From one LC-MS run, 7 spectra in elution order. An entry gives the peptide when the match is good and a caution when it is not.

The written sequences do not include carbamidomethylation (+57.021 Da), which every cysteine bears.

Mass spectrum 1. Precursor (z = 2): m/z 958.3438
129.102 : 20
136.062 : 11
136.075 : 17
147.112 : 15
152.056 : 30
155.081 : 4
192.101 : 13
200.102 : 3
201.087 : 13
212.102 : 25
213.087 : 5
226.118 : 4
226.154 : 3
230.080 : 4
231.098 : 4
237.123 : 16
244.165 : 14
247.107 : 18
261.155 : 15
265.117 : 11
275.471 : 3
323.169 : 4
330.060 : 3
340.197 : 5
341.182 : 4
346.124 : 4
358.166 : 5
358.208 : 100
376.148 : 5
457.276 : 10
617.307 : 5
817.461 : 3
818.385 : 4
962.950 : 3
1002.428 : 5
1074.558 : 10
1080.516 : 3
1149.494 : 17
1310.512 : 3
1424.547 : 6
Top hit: YTEDCFS(+79.97)DSNCVPNK
Confidence: good
Other candidates: none
Fragment ions:
y1-H2O: 129.102
imm(Y): 136.075
y1: 147.112
int PN: 212.102
int TE-H2O: 213.087
int TE: 231.098
a2: 237.123
b2-H2O: 247.107
y2: 261.155
b2: 265.117
y3-H2O: 340.197
y3-NH3: 341.182
int TED: 346.124
y3: 358.208
b3-H2O: 376.148
y4: 457.276
y5: 617.307
y7: 818.385
y9-H3PO4: 1002.428
y10-H3PO4: 1149.494
y12-H3PO4: 1424.547

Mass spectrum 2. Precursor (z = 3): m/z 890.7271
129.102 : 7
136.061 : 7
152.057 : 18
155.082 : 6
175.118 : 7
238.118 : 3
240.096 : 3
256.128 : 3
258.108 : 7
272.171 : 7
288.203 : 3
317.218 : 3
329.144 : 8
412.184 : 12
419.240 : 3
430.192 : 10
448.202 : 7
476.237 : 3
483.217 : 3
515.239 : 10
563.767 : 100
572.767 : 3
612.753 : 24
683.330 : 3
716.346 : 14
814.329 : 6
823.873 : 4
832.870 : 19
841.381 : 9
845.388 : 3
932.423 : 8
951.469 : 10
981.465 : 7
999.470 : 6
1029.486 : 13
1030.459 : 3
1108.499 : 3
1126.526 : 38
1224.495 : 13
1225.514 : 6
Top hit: SSTATPGVTSGPSASGTPPSEGGGGS(+79.97)FPR
Confidence: good
Other candidates: none
Fragment ions:
int PG: 155.082
y1: 175.118
int TPG-H2O: 238.118
int TPG: 256.128
b3-H2O: 258.108
y2: 272.171
b4-H2O: 329.144
y3: 419.240
b5-H2O: 430.192
b5: 448.202
y11-H3PO4^2: 515.239
y12-H3PO4^2: 563.767
y12^2: 612.753
b8-H2O: 683.330
y8-H3PO4: 716.346
y8: 814.329
y9-H3PO4: 845.388
y10-H3PO4: 932.423
y12-H3PO4: 1126.526
y12: 1224.495

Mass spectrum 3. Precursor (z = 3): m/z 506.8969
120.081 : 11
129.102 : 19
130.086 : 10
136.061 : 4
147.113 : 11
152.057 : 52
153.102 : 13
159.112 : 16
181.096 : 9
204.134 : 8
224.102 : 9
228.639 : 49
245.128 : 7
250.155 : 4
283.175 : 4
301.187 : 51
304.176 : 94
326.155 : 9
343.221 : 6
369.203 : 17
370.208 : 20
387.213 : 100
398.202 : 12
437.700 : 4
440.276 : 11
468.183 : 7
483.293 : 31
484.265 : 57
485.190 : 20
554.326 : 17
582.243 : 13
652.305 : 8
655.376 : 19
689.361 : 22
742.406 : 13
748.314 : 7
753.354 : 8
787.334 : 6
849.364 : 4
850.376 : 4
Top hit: RFT(+79.97)PPSTALS(+79.97)PGK
Confidence: firm
Other candidates: none
Fragment ions:
imm(F): 120.081
y1-H2O: 129.102
y1-NH3: 130.086
y1: 147.113
y2: 204.134
y3-H2O: 283.175
y3: 301.187
b2: 304.176
y4-H3PO4: 370.208
b3-H3PO4: 387.213
y4: 468.183
y5-H3PO4: 483.293
b4-H3PO4: 484.265
b3: 485.190
y6-H3PO4: 554.326
b4: 582.243
y6: 652.305
y7-H3PO4: 655.376
y8-H3PO4: 742.406
b6-H2O: 748.314
y7: 753.354
b7-H2O: 849.364

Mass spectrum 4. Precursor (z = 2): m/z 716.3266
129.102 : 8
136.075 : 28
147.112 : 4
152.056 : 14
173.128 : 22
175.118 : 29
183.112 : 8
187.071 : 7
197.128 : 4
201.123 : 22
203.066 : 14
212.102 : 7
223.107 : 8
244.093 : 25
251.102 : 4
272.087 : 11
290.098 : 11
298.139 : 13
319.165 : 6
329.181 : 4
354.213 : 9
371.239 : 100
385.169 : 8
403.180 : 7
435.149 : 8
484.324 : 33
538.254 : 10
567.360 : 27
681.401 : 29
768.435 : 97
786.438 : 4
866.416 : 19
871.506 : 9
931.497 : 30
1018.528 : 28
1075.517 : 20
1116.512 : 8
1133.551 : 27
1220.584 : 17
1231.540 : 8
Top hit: LSDSYSNT(+79.97)LPVR
Confidence: firm
Other candidates: none
Fragment ions:
imm(Y): 136.075
a2: 173.128
y1: 175.118
b2-H2O: 183.112
int PV: 197.128
b2: 201.123
int SD: 203.066
int SY-CO: 223.107
int SY: 251.102
int SDS-H2O: 272.087
int SDS: 290.098
b3-H2O: 298.139
y3-NH3: 354.213
y3: 371.239
b4-H2O: 385.169
b4: 403.180
y4: 484.324
y5-H3PO4: 567.360
y6-H3PO4: 681.401
y7-H3PO4: 768.435
y7: 866.416
y8-H3PO4: 931.497
y9-H3PO4: 1018.528
y9: 1116.512
y10-H3PO4: 1133.551
y11-H3PO4: 1220.584
y10: 1231.540

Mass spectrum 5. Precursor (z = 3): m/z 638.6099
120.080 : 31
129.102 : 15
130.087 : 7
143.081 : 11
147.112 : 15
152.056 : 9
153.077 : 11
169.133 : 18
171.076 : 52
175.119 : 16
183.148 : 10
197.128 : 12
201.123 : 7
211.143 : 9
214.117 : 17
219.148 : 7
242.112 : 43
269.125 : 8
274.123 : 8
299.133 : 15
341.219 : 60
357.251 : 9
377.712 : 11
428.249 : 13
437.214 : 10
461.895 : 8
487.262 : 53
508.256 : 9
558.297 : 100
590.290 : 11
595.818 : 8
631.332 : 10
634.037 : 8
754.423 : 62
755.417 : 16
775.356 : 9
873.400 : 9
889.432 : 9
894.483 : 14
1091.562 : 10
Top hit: (+42.01)-AGAGSAAVS(+79.97)GAGT(+79.97)PVAGPTGR
Confidence: fair
Other candidates: (+42.01)-AGAGS(+79.97)AAVSGAGT(+79.97)PVAGPTGR [speculative]
The site of the modification is ambiguous.
Fragment ions (top candidate):
a2: 143.081
int PV-CO: 169.133
b2: 171.076
y1: 175.119
int PV: 197.128
a3: 214.117
b3: 242.112
b4: 299.133
y8^2: 377.712
y5: 487.262
y6: 558.297
y8: 754.423
y10-H3PO4: 894.483

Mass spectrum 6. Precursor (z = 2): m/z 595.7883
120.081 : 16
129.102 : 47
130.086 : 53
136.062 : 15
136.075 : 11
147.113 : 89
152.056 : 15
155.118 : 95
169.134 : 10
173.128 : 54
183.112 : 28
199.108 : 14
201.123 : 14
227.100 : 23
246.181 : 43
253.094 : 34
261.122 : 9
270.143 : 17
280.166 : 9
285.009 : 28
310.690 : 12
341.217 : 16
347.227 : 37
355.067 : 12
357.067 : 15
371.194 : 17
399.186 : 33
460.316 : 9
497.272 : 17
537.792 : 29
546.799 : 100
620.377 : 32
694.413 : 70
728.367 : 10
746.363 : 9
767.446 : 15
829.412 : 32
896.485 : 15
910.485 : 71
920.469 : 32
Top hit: S(+79.97)ISESFLTVK
Confidence: good
Other candidates: none
Fragment ions:
imm(F): 120.081
y1-H2O: 129.102
y1-NH3: 130.086
y1: 147.113
int IS-CO: 173.128
b2-H3PO4: 183.112
int IS: 201.123
y2: 246.181
a2: 253.094
b3-H3PO4: 270.143
y3: 347.227
b4-H3PO4: 399.186
y4: 460.316
parent-H3PO4^2: 546.799
y6: 694.413
y8: 910.485

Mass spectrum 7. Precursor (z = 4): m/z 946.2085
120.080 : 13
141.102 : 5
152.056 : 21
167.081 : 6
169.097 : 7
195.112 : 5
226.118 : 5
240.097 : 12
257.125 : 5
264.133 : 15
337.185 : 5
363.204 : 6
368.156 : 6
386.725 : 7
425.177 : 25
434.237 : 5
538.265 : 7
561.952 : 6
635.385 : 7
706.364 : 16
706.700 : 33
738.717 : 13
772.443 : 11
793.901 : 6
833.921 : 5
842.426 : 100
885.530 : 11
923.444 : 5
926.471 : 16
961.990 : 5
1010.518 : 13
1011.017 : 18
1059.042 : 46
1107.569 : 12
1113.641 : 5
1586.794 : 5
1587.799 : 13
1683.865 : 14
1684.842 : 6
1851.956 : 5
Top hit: QQQGLQDAAFSNLS(+79.97)PPPAPAPPCTDLDLHYLALR
Confidence: fair
Other candidates: QQQGLQDAAFS(+79.97)NLSPPPAPAPPCTDLDLHYLALR [speculative]
The site of the modification is ambiguous.
Fragment ions (top candidate):
imm(F): 120.080
int PA-CO: 141.102
int PA: 169.097
int PP: 195.112
b2-NH3: 240.097
b2: 257.125
int PAPA: 337.185
int PPPA: 363.204
b3-NH3: 368.156
y6^2: 386.725
b4-NH3: 425.177
int PPAPA: 434.237
b5-NH3: 538.265
y14^3: 561.952
y5: 635.385
y19^3: 706.364
y19^3 iso1: 706.700
y20^3: 738.717
y6: 772.443
y13^2: 793.901
y14-NH3^2: 833.921
y14^2: 842.426
y7: 885.530
y16^2: 926.471
y17^2: 961.990
y18^2: 1010.518
y18^2 iso1: 1011.017
y19^2: 1059.042
y20^2: 1107.569
y9: 1113.641
y13: 1586.794

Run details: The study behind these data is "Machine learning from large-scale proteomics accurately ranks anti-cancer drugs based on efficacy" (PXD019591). Derived from Homo sapiens. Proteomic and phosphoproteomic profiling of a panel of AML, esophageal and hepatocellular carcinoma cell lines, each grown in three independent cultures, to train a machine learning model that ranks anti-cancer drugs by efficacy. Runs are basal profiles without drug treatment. Sample details: material: cancer cell line. Protein digestion was performed with trypsin. The mass spectrometer used was Q Exactive Plus, with HCD as the fragmentation method.